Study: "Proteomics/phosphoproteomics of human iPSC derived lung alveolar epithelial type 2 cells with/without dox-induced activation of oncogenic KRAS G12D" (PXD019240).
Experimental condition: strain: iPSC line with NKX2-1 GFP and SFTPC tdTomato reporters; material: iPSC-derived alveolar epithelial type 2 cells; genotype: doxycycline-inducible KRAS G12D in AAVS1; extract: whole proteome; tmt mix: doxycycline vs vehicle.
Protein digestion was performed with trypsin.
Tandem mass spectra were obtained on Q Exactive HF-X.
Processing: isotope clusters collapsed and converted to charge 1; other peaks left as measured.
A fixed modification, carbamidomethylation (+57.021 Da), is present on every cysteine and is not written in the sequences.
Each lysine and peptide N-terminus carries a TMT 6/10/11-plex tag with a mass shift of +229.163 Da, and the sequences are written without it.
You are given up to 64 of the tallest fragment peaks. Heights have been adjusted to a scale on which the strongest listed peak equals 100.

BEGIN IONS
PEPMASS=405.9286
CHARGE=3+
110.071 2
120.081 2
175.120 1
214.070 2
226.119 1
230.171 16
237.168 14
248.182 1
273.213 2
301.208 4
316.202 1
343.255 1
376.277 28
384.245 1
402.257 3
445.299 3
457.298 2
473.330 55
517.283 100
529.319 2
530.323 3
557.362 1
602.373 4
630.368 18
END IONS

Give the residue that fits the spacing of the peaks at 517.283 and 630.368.
That is a gap of 113.085, so it matches leucine or isoleucine (L/I) (residue mass 113.084).

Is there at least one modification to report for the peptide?
Nope.

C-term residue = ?
Lysine (K)

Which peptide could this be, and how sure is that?
ATDILPK
Confidence: 0.98

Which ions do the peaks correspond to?
230.171 (whole tag); 237.168 (y2 2+); 273.213 (a1); 301.208 (b1); 376.277 (y1); 384.245 (b2-H2O); 402.257 (b2); 473.330 (y2); 517.283 (b3); 602.373 (a4); 630.368 (b4)

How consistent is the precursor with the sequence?
We calculate m/z 405.9286, so the error is 0.0 ppm.

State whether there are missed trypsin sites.
No site was missed.

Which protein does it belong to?
Heat shock protein 75 kDa, mitochondrial (TRAP1, Q12931), residues 376 to 382.